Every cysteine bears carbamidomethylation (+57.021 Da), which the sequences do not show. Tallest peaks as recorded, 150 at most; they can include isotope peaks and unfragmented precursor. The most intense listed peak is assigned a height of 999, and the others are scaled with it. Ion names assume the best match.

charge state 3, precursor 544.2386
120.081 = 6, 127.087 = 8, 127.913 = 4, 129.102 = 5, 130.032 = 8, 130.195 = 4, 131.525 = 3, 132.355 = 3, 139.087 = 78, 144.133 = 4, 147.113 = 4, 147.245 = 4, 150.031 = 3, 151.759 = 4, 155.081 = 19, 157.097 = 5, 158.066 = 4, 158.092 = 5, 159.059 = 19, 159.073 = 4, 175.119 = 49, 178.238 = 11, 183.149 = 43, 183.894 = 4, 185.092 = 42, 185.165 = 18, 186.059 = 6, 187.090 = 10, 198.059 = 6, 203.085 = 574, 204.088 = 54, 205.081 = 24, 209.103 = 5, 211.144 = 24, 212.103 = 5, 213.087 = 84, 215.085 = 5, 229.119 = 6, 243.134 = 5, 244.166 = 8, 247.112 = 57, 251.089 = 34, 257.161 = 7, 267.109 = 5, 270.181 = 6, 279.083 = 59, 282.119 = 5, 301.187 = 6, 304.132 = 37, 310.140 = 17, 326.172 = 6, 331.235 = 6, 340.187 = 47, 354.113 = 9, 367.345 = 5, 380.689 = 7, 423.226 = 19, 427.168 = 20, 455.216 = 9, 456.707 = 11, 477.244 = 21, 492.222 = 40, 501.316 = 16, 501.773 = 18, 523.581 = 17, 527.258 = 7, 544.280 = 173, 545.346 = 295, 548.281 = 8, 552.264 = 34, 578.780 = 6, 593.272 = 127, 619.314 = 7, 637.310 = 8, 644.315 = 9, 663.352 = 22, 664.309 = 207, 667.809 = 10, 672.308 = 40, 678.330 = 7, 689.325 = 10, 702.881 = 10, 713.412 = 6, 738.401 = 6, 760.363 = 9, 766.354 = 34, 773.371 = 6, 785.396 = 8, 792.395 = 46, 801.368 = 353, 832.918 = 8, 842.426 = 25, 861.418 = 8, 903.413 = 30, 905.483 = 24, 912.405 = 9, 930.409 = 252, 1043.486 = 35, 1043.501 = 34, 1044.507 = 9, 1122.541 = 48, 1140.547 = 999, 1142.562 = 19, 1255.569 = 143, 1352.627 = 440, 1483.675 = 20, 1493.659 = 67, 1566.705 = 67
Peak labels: 1140.547 = y10 | 1352.627 = y12 | 801.368 = y7 | 930.409 = y8 | 664.309 = y6 | 1255.569 = y11 | 593.272 = y5 | 213.087 = int. PD | 279.083 = b2 | 175.119 = y1 | 1122.541 = y10-H2O | 340.187 = int. PLE | 183.149 = int. PL-CO | 185.092 = int. PD-CO | 492.222 = y4 | 552.264 = int. PDPLE | 1043.501 = y9 | 251.089 = a2 | 211.144 = int. PL | 477.244 = int. PLEH | 427.168 = b4-CH4SO | 423.226 = int. PDPL | 310.140 = int. PDP | 456.707 = y8-H2O 2+ | 689.325 = int. PDPLEH | 667.809 = y12-H2O 2+ | 1044.507 = y9 13C | 912.405 = y8-H2O | 455.216 = int. DPLE | 548.281 = int. PLEHA | 326.172 = int. DPL | 267.109 = int. EH | 243.134 = int. LE | 158.092 = y1-NH3 | 209.103 = int. HA | 215.085 = b2-CH4SO
Suggested sequence: MM(ox)PDPLEHATGMER (50%); else M(ox)MPDPLEHATGMER (50%)
These differ only in where the modification sits.
Precursor neutral mass: 1629.694 Da

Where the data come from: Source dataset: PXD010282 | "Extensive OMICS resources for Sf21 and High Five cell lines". The study's record names Spodoptera frugiperda and Trichoplusia ni. Conditions of this sample: strain: High Five; material: cells; extract: tryptic peptides, high pH reversed-phase prefractionated; method: MaxQuant Andromeda peak list, HCD FTMS. The sample was digested using trypsin. Multiply charged fragments may be listed at their singly charged m/z, since the data were charge-deconvoluted.